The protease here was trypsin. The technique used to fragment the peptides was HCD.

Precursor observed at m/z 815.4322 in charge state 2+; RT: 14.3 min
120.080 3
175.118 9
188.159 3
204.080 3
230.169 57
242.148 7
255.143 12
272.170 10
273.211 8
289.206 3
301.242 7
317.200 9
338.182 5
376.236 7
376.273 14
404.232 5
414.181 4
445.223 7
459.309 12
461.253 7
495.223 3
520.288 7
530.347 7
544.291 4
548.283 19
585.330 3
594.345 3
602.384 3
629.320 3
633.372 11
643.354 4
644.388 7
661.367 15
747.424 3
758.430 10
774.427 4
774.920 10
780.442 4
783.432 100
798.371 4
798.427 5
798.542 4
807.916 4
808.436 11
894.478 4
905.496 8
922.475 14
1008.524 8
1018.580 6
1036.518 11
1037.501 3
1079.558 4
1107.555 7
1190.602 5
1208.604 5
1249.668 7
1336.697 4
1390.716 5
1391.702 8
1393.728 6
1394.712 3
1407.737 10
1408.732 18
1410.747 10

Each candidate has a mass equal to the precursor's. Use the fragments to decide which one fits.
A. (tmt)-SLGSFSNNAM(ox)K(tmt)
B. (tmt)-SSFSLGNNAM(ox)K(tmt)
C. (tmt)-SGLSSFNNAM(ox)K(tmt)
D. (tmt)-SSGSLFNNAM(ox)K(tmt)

It is D, (tmt)-SSGSLFNNAM(ox)K(tmt).

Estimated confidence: 99%
Peak annotations:
- parent-64^2+, 783.432
- cleaved tag, 230.169
- b4, 548.283
- b5, 661.367
- b7, 922.475
- y1, 376.273
- y2-64, 459.309
- b6, 808.436
- a5, 633.372
- b8, 1036.518
- y5-64, 758.430
- b1, 317.200
- a8, 1008.524
- y6-64, 905.496
- b9, 1107.555
- y4-64, 644.388
- y3-64, 530.347
- y10-64, 1249.668
- a4, 520.288
- b3, 461.253
- a2, 376.236
- y7-64, 1018.580
- b2, 404.232
- a6, 780.442
- a7, 894.478
- a9, 1079.558
- b5-18, 643.354
- immonium F, 120.080
- a1, 289.206
- y3, 594.345